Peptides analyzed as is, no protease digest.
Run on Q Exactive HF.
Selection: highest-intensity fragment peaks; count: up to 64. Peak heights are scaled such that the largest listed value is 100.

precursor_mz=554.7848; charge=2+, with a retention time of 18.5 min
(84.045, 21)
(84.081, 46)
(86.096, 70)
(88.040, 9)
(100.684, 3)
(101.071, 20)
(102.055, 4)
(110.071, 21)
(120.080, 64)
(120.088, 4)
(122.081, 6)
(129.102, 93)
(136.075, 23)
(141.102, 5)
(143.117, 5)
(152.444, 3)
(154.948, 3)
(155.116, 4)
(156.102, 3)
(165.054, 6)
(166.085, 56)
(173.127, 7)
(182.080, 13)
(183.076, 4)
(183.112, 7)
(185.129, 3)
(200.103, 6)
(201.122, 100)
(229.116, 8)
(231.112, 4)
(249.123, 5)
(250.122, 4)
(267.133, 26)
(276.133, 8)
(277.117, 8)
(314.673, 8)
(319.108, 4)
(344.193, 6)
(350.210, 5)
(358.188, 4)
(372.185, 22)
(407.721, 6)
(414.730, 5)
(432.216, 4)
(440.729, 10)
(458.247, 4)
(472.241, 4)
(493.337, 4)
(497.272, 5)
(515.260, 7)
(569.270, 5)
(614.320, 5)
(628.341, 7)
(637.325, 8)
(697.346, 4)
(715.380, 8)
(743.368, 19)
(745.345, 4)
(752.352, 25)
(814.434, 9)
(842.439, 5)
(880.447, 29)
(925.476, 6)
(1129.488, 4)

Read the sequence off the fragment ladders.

Precursor m/z 554.7848 at 2+ works out to 1107.555 Da neutral mass.

The y ladder begins at 19.018 (water plus a proton) and is read from the C-terminus:
y1 166.085: +147.067 = F
y2 267.133: +101.048 = T
y? 637.325: +370.192 = an open gap
y? 752.352: +115.027 = D
y? 880.447: +128.095 = K
Gap between the last y ion and the whole peptide (MH+): 228.12 = a gap that may be D + L/I, or E + V (this step gives no order)

b series, read from the N-terminus, beginning at a proton (1.007):
b2 229.116: +228.109 = a gap that may be D + L/I, or E + V, or M + P (this step gives no order)
b4 472.241: +243.125 = a gap that may be D + K, or R + S (this step gives no order)
b5 628.341: +156.100 = R
b6 743.368: +115.027 = D
b7 842.439: +99.071 = V
Delta (MH+ - H2O - last b): 248.11 = a gap that may be F + T (this step gives no order)

Together the steps give {228.109}KDRDVTF, with each open stretch written as its mass.

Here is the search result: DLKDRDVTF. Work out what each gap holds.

DL weighs 228.111, for the gap of 228.109.
Total: 1107.556 Da calculated, 1107.555 Da from the precursor.

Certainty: almost certain, 99%
Peak annotations: {"84.081": "immonium K-NH3", "86.096": "immonium L/I", "88.040": "a1", "120.080": "immonium F", "166.085": "y1", "201.122": "a2", "229.116": "b2", "249.123": "y2-H2O", "267.133": "y2", "314.673": "b5^2", "372.185": "b6^2", "432.216": "y7-NH3^2", "440.729": "y7^2", "472.241": "b4", "497.272": "y8^2", "628.341": "b5", "637.325": "y5", "743.368": "b6", "752.352": "y6", "814.434": "a7", "842.439": "b7", "880.447": "y7", "925.476": "b8-H2O"}